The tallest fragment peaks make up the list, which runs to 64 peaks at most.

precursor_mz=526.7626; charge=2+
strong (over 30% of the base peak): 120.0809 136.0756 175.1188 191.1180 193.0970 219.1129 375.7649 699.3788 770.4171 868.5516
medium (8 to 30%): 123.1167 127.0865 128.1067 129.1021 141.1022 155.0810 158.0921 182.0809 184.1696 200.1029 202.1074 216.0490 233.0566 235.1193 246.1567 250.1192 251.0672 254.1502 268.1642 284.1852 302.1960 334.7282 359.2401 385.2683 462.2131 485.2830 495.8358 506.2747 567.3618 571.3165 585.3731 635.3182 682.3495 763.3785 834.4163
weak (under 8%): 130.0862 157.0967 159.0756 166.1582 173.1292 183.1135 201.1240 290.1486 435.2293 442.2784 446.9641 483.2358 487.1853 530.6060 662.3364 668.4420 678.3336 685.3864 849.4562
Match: AFAQEM[+15.9949]IAR
Confidence: 99%
Explained intensity: 36%; Backbone bonds with an ion: 7 of 8; Source protein: Oxidoreductase (GCM10007049_21330, A0A918URC2); Position in protein: 121-129; Taxon: Echinicola pacifica; Precursor neutral mass: 1051.511 Da
Assignments:
- 120.0809: imm(F)
- 158.0921: y1-NH3
- 175.1188: y1
- 191.1180: a2
- 219.1129: b2
- 246.1567: y2
- 290.1486: b3
- 359.2401: y3
- 442.2784: y4-CH4SO
- 506.2747: y4
- 571.3165: y5-CH4SO
- 635.3182: y5
- 699.3788: y6-CH4SO
- 763.3785: y6
- 770.4171: y7-CH4SO
- 834.4163: y7

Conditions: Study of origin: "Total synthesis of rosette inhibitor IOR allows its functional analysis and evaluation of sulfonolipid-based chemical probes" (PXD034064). Protein digestion was performed with trypsin.